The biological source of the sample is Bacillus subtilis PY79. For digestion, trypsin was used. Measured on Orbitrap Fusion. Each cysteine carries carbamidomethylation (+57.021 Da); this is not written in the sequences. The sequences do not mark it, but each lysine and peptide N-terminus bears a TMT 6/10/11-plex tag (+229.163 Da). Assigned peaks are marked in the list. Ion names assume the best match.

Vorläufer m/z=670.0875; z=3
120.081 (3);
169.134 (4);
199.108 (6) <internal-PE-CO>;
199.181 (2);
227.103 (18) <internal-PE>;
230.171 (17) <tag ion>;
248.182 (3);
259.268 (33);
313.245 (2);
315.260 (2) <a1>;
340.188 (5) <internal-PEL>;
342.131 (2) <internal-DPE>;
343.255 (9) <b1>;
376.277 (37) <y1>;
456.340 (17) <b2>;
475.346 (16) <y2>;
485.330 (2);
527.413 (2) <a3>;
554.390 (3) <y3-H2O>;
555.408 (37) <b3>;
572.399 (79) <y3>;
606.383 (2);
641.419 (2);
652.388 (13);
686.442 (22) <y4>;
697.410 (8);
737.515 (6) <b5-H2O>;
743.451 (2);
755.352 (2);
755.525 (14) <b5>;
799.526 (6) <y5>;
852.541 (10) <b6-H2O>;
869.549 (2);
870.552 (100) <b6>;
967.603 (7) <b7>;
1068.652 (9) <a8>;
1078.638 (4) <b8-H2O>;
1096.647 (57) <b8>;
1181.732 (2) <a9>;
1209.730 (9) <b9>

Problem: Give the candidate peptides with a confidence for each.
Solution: LLVLSDPELLNPVK (0.99)

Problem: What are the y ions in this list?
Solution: y1, y2, y3, y4 and y5.